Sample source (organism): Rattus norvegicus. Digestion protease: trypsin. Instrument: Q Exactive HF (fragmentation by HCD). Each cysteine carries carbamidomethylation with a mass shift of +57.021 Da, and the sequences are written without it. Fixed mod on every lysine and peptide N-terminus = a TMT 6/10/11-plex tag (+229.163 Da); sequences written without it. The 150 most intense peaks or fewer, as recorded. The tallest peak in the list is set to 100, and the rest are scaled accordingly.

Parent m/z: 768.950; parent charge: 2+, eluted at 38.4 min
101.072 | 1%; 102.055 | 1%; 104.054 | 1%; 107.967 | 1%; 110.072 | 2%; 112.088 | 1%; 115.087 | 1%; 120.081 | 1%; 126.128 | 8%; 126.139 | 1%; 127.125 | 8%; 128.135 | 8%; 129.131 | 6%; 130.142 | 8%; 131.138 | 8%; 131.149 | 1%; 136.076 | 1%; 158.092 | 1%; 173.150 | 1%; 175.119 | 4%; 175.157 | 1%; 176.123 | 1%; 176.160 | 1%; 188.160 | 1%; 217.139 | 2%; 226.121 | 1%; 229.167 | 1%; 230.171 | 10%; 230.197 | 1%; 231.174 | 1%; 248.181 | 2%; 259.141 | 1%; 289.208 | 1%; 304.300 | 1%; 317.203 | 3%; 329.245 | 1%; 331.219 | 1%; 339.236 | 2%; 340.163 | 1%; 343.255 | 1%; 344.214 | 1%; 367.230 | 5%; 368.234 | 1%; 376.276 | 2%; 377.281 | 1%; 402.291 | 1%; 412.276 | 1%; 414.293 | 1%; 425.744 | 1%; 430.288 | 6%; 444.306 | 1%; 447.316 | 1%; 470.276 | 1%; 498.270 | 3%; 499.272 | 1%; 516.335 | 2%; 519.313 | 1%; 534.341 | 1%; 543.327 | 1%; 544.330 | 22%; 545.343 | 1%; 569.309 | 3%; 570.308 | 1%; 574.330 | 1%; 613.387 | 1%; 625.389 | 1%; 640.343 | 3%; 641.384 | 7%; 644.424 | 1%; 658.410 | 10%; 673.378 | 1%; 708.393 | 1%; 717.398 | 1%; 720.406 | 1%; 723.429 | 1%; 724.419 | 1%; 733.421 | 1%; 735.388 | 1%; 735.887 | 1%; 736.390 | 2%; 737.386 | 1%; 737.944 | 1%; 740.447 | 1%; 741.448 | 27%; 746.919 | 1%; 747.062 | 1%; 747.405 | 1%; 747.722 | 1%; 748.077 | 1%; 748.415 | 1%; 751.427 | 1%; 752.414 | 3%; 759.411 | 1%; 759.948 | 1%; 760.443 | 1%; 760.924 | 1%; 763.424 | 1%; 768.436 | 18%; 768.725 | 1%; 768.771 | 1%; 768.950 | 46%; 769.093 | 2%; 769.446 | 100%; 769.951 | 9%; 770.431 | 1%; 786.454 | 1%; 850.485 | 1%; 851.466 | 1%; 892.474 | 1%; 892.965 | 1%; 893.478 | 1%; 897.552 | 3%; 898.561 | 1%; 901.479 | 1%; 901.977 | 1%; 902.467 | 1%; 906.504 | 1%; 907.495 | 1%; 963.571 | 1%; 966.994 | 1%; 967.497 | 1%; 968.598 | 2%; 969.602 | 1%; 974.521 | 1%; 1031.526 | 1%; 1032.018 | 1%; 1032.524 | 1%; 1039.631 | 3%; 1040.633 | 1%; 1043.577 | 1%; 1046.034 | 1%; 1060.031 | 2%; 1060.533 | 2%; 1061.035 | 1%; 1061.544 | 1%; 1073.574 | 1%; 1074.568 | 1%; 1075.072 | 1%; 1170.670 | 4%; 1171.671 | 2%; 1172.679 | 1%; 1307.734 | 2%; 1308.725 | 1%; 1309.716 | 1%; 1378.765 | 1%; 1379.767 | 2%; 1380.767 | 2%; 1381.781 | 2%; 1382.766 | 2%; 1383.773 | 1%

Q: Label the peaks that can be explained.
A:
y1 175.119
y5 574.330
y6 2+ 344.214
y8 897.552
y9 968.598
y10 1039.631
y11 1170.670
b1 367.230
b2 498.270
b3 569.309
b4 640.343
b6 850.485
b6 2+ 425.744
b7 963.571
y1-NH3 158.092
y2-NH3 259.141
b11-NH3 2+ 673.378
a1 339.236
a2 470.276
prec-H2O 2+ 759.948
prec-NH3 2+ 760.443
prec 2+ 768.950
imm. Q 101.072
imm. M 104.054
imm. H 110.072
imm. R-NH3 112.088
cleaved tag 230.171
reporter ion 126.128
reporter ion 127.125
reporter ion 128.135
reporter ion 129.131
reporter ion 130.142
reporter ion 131.138
reporter ion 131.149
y1 iso1 176.123
cleaved tag iso1 231.174
b1 iso1 368.234
b2 iso1 499.272
b3 iso1 570.308
y8 iso1 898.561
y9 iso1 969.602
y10 iso1 1040.633
y11 iso1 1171.671
y11 iso2 1172.679

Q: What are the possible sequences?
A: HMAAPLIGQLTR
Match confidence: confident